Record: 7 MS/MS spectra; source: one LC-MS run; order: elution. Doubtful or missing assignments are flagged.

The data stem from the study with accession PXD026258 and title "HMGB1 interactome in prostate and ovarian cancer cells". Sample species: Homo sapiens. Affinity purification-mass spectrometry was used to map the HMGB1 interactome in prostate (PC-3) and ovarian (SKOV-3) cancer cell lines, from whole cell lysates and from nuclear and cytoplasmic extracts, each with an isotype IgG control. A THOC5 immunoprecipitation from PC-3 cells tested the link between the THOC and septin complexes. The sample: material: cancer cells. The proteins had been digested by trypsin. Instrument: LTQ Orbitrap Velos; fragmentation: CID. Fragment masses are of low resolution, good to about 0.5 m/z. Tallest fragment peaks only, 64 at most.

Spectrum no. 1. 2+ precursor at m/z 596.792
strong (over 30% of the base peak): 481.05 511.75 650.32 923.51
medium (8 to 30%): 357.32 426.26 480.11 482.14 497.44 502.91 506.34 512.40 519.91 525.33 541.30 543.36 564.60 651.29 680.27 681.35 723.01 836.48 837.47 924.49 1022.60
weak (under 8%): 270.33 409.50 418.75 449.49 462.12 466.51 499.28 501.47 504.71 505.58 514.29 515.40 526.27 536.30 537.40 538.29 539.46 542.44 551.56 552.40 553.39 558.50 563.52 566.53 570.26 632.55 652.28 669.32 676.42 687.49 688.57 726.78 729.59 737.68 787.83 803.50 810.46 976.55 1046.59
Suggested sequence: GIVSWGSGCAQK
Estimated probability: 0.90
Could also be: none found
Protein: Serine protease 1 (PRSS1, P00760); Observed mass: 1191.569 Da
Ion assignments: {"y5": 506.34, "y7": 650.32, "y8": 836.48, "y8^2+": 418.75, "y9": 923.51, "y10": 1022.60, "y10^2+": 511.75, "b3": 270.33, "b4": 357.32, "b5": 543.36, "b7": 687.49, "b11": 1046.59, "y10-H2O^2+": 502.91, "b5-H2O": 525.33, "a5": 515.40, "b5-H2O M+1": 526.27, "y7 M+1": 651.29, "y8 M+1": 837.47, "y9 M+1": 924.49}

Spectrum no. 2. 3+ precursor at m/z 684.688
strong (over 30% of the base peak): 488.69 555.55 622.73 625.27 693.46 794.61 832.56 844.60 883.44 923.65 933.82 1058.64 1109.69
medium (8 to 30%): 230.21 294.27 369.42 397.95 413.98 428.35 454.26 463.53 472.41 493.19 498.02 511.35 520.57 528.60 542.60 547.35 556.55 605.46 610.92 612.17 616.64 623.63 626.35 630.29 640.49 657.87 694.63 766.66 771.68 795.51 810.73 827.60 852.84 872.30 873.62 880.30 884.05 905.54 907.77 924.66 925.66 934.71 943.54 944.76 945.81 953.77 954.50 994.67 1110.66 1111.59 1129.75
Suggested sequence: not identified
Observed mass: 2051.042 Da

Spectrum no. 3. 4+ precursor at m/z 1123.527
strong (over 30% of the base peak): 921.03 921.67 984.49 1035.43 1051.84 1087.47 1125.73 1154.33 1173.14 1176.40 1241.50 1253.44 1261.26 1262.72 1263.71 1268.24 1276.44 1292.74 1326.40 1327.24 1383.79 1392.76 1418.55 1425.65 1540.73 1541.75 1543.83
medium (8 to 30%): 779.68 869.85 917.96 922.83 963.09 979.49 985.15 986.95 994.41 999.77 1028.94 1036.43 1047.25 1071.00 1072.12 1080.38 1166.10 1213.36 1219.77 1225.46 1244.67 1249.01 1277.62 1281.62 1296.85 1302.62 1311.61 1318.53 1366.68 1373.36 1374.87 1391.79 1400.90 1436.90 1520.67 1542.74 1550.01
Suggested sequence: GYFDEEMNRVLADPSDDTKGFFDPNTHENLTYLQLLER via the M+1 peak
Estimated probability: 0.65
Could also be: GYFDEEMN(deam)RVLADPSDDTKGFFDPNTHENLTYLQLLER, probability 0.05; GYFDEEMNRVLADPSDDTKGFFDPN(deam)THENLTYLQLLER, probability 0.05
Observed mass: 4490.079 Da (M+1 peak)
Ion assignments (top candidate): {"y8": 1035.43, "y10": 1262.72, "y11": 1391.79, "y18^2+": 1125.73, "y19^2+": 1154.33, "y22^2+": 1326.40, "y23^2+": 1383.79, "y25^3+": 984.49, "b10": 1241.50, "b12": 1425.65, "b13": 1540.73, "b22^2+": 1268.24, "y8 M+1": 1036.43, "y11 M+1": 1392.76}

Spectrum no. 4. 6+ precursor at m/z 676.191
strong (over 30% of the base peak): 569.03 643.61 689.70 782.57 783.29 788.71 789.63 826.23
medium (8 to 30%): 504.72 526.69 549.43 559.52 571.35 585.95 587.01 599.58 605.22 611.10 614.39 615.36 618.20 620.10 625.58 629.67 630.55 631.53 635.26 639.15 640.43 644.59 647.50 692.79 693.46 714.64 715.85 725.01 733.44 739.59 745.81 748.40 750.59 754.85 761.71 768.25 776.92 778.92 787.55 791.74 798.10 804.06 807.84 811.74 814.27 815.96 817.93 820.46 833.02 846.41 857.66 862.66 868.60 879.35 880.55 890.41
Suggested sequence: KLHEEEIQELQAQIQEQHVQIDVDVSKPDLTAALR via the M+1 peak
Estimated probability: 0.30
Could also be: none found
Observed mass: 4051.102 Da (M+1 peak)
Ion assignments: {"y12^2+": 643.61, "b7": 879.35, "b9^2+": 569.03, "b11^2+": 689.70}

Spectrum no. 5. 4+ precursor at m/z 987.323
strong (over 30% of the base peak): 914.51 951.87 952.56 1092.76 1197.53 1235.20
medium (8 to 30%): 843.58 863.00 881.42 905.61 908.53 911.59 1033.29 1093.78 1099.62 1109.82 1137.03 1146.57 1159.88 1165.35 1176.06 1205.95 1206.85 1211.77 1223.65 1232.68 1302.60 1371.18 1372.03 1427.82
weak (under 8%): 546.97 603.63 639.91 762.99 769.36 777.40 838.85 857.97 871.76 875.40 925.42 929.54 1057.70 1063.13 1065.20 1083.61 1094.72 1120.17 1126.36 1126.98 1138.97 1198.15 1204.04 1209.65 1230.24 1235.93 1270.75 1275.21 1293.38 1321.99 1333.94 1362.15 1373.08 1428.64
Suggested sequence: HLQLAIRNDEELNKLLGGVTIAQGGVLPNIQAVLLPK via the M+1 peak
Estimated probability: 0.55
Could also be: none found
Observed mass: 3945.263 Da (M+1 peak)
Ion assignments: {"y10": 1092.76, "y10^2+": 546.97, "y11": 1205.95, "y11^2+": 603.63, "y35^3+": 1232.68, "b19^2+": 1057.70, "b23^3+": 843.58, "b26^2+": 1371.18, "b26^3+": 914.51, "b35^3+": 1235.20, "b8-NH3": 929.54, "b11-NH3": 1302.60, "b25^3+ or y8": 881.42, "y10 M+1": 1093.78, "y11 M+1": 1206.85}

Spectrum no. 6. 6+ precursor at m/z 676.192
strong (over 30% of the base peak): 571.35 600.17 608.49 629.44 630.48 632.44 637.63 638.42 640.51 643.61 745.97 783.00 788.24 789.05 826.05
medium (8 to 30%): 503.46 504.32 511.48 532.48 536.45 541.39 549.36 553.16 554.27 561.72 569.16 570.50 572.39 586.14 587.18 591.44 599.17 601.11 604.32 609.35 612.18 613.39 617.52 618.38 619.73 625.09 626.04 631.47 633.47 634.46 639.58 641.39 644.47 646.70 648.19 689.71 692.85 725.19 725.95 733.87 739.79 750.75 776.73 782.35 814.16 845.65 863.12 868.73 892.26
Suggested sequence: KLHEEEIQELQAQIQEQHVQIDVDVSKPDLTAALR via the M+1 peak
Estimated probability: 0.30
Could also be: none found
Observed mass: 4051.108 Da (M+1 peak)
Ion assignments: {"y12^2+": 643.61, "y21^3+": 788.24, "y22^3+": 826.05, "b13^2+": 789.05}

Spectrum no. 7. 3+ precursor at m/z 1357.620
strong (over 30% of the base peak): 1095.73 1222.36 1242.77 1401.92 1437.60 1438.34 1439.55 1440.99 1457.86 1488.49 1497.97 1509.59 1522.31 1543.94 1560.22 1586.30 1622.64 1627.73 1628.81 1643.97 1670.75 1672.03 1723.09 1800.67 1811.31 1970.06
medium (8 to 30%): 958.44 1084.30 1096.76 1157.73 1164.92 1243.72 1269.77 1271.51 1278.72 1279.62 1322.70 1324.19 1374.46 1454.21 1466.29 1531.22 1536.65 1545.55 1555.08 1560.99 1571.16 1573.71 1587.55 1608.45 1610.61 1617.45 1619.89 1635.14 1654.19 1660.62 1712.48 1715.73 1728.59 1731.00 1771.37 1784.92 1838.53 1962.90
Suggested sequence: SLGQNPTEAELQDMINEVDADGNGTIDFPEFLTMMAR via the M+1 peak
Estimated probability: 0.45
Could also be: SLGQNPTEAELQDMINEVDADGN(deam)GTIDFPEFLTMMAR, probability 0.40
Protein: Calmodulin-1 (CALM1, P0DP23); Observed mass: 4069.838 Da (M+1 peak)
Ion assignments (top candidate): {"y9": 1095.73, "y10": 1242.77, "y22^2+": 1222.36, "y23^2+": 1278.72, "y25^2+": 1401.92, "y27^2+": 1522.31, "y29^2+": 1622.64, "b15": 1627.73, "b18": 1970.06, "b28^2+": 1488.49, "y31-H2O^2+": 1728.59, "b34-H2O^2+": 1838.53, "b22^2+ or y21^2+": 1164.92, "y9 M+1": 1096.76, "y10 M+1": 1243.72}